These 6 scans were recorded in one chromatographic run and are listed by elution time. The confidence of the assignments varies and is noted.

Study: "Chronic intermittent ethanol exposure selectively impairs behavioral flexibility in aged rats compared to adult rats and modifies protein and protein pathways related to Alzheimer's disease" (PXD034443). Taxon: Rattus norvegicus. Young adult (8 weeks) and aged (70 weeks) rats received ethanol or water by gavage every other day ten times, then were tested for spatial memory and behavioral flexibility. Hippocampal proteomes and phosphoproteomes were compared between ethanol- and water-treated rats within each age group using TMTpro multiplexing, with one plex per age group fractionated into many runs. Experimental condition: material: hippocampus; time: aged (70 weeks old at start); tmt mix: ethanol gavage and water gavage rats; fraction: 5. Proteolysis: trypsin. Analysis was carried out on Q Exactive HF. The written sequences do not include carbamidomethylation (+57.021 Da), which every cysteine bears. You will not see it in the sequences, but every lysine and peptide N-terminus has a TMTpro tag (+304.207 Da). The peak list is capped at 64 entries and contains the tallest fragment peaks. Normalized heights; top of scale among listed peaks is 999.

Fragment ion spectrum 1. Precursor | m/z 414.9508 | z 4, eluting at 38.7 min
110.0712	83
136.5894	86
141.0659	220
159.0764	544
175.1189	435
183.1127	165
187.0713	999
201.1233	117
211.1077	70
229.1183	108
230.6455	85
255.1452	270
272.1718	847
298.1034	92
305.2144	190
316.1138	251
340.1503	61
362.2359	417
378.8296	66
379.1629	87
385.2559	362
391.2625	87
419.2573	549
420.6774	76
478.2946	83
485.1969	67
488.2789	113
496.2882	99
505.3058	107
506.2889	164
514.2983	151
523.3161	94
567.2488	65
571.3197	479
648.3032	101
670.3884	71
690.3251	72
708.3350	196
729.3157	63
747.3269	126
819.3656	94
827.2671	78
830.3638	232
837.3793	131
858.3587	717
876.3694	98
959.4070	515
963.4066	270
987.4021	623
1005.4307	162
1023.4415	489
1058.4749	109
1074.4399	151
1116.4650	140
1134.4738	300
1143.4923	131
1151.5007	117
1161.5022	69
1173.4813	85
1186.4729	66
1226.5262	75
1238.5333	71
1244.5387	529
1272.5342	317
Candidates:
1) GGSQGEEVGELPR with a calcium ion in place of two protons (+37.947 Da); the site is not settled (0.90)
Protein: 2',3'-cyclic-nucleotide 3'-phosphodiesterase (Cnp, P13233)
Peaks accounted for:
* 136.5894 = y2 2+
* 159.0764 = internal GE-CO
* 175.1189 = y1
* 187.0713 = internal GE
* 255.1452 = y2-NH3
* 272.1718 = y2
* 305.2144 = tag ion
* 362.2359 = b1
* 385.2559 = y3
* 391.2625 = a2
* 419.2573 = b2
* 478.2946 = a3
* 488.2789 = b3-H2O
* 496.2882 = y4-H2O
* 506.2889 = b3
* 514.2983 = y4
* 567.2488 = y10-H2O 2+
* 571.3197 = y5
* 670.3884 = y6
* 819.3656 = y7-H2O
* 837.3793 = y7
* 959.4070 = a7
* 987.4021 = b7
* 1005.4307 = y9-H2O
* 1023.4415 = y9
* 1134.4738 = y10-NH3
* 1143.4923 = b9
* 1151.5007 = y10
* 1238.5333 = y11
* 1244.5387 = a10
* 1272.5342 = b10

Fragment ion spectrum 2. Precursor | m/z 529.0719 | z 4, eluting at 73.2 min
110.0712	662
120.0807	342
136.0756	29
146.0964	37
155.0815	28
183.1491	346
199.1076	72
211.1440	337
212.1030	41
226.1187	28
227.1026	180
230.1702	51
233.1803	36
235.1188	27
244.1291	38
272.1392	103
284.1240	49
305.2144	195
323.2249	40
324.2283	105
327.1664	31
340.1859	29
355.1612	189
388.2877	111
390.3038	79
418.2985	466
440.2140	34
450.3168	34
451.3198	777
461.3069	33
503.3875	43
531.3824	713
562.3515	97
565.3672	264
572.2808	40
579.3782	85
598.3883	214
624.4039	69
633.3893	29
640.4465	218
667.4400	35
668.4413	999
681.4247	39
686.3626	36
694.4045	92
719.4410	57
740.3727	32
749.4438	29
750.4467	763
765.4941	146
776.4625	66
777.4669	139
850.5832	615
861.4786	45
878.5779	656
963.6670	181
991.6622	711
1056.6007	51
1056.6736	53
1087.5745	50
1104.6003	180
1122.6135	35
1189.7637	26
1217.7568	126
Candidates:
1) LLHPIIPEQST(-18.01)FK (0.70)
2) LLHPIIPEQS(-18.01)TFK (0.20)
Localization is not certain.
Protein: Protein SGT1 homolog (Sugt1, B0BN85)
Peaks accounted for under the best match:
* 110.0712 = imm H
* 120.0807 = imm F
* 183.1491 = internal PI-CO
* 199.1076 = internal PE-CO
* 211.1440 = internal PI
* 227.1026 = internal PE
* 235.1188 = internal HP
* 305.2144 = tag ion
* 324.2283 = internal PII
* 340.1859 = internal IPE
* 355.1612 = internal PEQ
* 390.3038 = a1
* 418.2985 = b1
* 451.3198 = y1
* 503.3875 = a2
* 531.3824 = b2
* 598.3883 = y2
* 640.4465 = a3
* 668.4413 = b3
* 681.4247 = y3
* 749.4438 = b11-H2O 2+
* 750.4467 = y4-H2O
* 765.4941 = b4
* 850.5832 = a5
* 878.5779 = b5
* 963.6670 = a6
* 991.6622 = b6
* 1104.6003 = y7-H2O
* 1122.6135 = y7
* 1189.7637 = a8
* 1217.7568 = b8

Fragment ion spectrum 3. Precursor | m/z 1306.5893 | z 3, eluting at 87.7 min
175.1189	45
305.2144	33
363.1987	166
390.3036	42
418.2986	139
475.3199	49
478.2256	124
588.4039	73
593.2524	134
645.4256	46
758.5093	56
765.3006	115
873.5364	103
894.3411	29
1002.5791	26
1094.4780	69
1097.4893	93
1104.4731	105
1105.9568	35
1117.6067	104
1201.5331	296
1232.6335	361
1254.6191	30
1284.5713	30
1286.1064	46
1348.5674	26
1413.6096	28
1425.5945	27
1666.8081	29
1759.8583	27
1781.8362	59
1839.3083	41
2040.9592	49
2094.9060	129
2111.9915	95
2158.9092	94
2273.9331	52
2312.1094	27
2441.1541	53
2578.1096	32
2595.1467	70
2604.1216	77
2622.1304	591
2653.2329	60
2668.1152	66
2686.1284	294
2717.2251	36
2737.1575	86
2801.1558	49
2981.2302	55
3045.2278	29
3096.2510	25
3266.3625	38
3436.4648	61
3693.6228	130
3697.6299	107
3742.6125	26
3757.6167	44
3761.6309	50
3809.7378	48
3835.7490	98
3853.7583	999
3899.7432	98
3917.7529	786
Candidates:
1) LGLGIDEDDPTVDDTSAAVTEEM(+15.99)PPLEGDDDTSR with a sodium ion in place of a proton (+21.982 Da); the site is not settled (0.90)
Peaks accounted for:
* 175.1189 = y1
* 305.2144 = tag ion
* 363.1987 = y3
* 390.3036 = a1
* 418.2986 = b1
* 475.3199 = b2
* 478.2256 = y4
* 588.4039 = b3
* 593.2524 = y5
* 645.4256 = b4
* 758.5093 = b5
* 765.3006 = y7
* 873.5364 = b6
* 894.3411 = y8
* 1002.5791 = b7
* 1104.4731 = y10
* 1117.6067 = b8
* 1201.5331 = y11
* 1232.6335 = b9
* 1284.5713 = y12-CH4SO
* 1348.5674 = y12
* 1413.6096 = y13-CH4SO
* 1781.8362 = b14
* 2040.9592 = b17
* 2111.9915 = b18
* 2273.9331 = y21
* 2312.1094 = b20
* 2441.1541 = b21
* 2622.1304 = y25-CH4SO
* 2653.2329 = b23-CH4SO
* 2668.1152 = y25-H2O
* 2686.1284 = y25
* 2717.2251 = b23
* 2737.1575 = y26-CH4SO
* 2801.1558 = y26
* 2981.2302 = y28-CH4SO
* 3045.2278 = y28
* 3096.2510 = y29-CH4SO
* 3266.3625 = y31-CH4SO
* 3436.4648 = y33-CH4SO
* 3917.7529 = prec

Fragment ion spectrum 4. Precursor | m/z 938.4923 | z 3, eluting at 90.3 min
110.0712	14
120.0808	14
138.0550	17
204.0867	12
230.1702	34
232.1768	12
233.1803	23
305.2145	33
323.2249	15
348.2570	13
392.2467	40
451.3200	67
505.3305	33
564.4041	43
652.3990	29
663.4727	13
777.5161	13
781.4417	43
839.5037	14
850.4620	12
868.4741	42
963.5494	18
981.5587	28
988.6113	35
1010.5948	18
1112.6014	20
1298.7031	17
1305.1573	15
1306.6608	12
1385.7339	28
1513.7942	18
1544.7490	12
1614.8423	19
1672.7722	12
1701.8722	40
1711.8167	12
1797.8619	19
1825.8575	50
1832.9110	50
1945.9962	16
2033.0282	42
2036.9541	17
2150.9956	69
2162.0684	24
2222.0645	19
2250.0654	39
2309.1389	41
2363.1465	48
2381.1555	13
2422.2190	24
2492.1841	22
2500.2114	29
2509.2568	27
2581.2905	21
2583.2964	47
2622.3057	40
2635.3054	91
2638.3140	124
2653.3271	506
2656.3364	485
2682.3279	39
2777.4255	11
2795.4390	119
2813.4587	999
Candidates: no peptide assigned

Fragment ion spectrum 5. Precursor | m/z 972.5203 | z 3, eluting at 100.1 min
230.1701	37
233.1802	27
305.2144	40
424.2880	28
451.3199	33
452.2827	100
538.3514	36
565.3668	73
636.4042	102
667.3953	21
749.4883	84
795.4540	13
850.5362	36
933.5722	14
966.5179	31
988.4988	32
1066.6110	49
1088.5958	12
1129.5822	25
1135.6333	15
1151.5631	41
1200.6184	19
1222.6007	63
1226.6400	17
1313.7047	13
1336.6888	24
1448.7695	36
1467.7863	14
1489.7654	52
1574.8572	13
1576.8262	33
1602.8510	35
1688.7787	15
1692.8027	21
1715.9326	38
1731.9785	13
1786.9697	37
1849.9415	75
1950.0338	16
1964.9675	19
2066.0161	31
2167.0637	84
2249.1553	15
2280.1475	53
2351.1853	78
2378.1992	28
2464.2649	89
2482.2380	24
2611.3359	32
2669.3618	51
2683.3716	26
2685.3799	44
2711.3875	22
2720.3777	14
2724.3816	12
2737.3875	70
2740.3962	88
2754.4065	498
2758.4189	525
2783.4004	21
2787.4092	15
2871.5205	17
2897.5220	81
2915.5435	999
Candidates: not identified

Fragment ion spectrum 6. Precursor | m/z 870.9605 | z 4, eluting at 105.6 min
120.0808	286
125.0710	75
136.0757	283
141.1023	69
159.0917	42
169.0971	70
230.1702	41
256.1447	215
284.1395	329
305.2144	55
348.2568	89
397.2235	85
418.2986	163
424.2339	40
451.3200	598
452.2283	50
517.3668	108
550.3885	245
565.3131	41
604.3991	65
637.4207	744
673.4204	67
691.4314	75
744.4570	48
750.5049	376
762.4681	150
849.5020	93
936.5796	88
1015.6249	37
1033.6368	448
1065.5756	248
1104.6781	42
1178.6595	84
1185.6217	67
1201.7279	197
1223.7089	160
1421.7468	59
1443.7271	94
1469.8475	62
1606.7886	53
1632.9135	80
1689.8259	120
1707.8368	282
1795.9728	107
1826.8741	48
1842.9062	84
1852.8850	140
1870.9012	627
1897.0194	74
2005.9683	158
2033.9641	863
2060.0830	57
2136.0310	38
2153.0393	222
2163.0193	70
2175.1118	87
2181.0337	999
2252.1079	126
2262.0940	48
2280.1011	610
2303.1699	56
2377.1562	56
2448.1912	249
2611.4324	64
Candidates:
1) IVSSASTDLQDYTYYFVPAPWLSVK and a sodium ion in place of a proton (+21.982 Da), position not fixed by the fragments (0.90)
Protein: AP-2 complex subunit alpha (Ap2a1, A0A8I6A4J2)
Peaks accounted for:
* 120.0808 = imm F
* 136.0757 = imm Y
* 141.1023 = internal PA-CO
* 159.0917 = imm W
* 169.0971 = internal PA
* 256.1447 = internal PW-CO
* 284.1395 = internal PW
* 305.2144 = tag ion
* 397.2235 = internal PWL
* 418.2986 = b1
* 451.3200 = y1
* 452.2283 = internal PAPW
* 517.3668 = b2
* 550.3885 = y2
* 565.3131 = internal PAPWL
* 604.3991 = b3
* 637.4207 = y3
* 673.4204 = b4-H2O
* 691.4314 = b4
* 744.4570 = b5-H2O
* 750.5049 = y4
* 762.4681 = b5
* 849.5020 = b6
* 936.5796 = y5
* 1015.6249 = y6-H2O
* 1033.6368 = y6
* 1065.5756 = b8
* 1104.6781 = y7
* 1178.6595 = b9
* 1201.7279 = y8
* 1443.7271 = b11
* 1606.7886 = b12
* 1689.8259 = b13-H2O
* 1707.8368 = b13
* 1842.9062 = a14
* 1852.8850 = b14-H2O
* 1870.9012 = b14
* 2005.9683 = a15
* 2033.9641 = b15
* 2153.0393 = a16
* 2163.0193 = b16-H2O
* 2175.1118 = y15
* 2181.0337 = b16
* 2252.1079 = a17
* 2262.0940 = b17-H2O
* 2280.1011 = b17
* 2303.1699 = y16
* 2377.1562 = b18
* 2448.1912 = b19